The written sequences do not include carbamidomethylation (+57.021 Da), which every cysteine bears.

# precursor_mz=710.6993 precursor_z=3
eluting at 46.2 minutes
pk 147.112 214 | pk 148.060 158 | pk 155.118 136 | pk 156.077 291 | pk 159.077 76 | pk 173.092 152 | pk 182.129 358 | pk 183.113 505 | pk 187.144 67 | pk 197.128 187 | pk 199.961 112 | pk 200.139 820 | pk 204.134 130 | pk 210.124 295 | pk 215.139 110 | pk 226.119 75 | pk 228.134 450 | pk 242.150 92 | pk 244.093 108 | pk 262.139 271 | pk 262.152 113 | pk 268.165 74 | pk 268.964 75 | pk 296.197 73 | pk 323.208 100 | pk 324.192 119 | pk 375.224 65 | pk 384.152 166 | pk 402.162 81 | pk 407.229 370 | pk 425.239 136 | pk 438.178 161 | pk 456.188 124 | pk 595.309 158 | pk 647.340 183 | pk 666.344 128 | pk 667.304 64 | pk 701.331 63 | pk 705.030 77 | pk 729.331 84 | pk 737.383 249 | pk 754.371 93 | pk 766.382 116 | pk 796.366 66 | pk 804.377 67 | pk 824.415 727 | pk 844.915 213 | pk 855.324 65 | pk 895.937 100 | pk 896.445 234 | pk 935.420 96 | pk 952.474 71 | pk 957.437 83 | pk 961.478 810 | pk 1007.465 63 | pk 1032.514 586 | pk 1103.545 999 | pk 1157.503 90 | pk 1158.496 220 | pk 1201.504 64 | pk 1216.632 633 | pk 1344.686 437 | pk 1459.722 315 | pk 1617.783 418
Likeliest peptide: QVITASADGAIAAHSAAGYIDK, probability 0.99
Modifications: none
Precursor mass error: +0.4 ppm
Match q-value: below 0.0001
Protein: Thioredoxin reductase (trxB, A0A0B7GWQ5)
Location: 283-304
Observed mass: 2129.076 Da
Stretches of unproven order: Q1-V2, I3-T4, S6-A7, G9-A10, G18-Y19
Peaks accounted for: {"y1": 147.112, "AS internal": 159.077, "TA internal": 173.092, "IT-CO internal": 187.144, "IT-H2O internal": 197.128, "a2": 200.139, "b2-H2O": 210.124, "IT internal": 215.139, "b2": 228.134, "GAI internal": 242.150, "ADG internal": 244.093, "y2": 262.139, "b3-H2O": 323.208, "b3-NH3": 324.192, "y3": 375.224, "b4-NH3": 425.239, "y5": 595.309, "y6": 666.344, "precursor-NH3³⁺": 705.030, "y7": 737.383, "y8": 824.415, "y18²⁺": 844.915, "b10-H2O": 896.445, "y9": 961.478, "y10": 1032.514, "y11": 1103.545, "y12": 1216.632, "y14": 1344.686, "y15": 1459.722, "y17": 1617.783}

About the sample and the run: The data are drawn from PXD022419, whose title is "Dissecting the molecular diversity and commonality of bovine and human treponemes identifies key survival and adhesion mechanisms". The sample: organism: Treponema phagedenis; material: cell pellet. Enzyme used for proteolysis: trypsin. The instrument in this experiment was Q Exactive.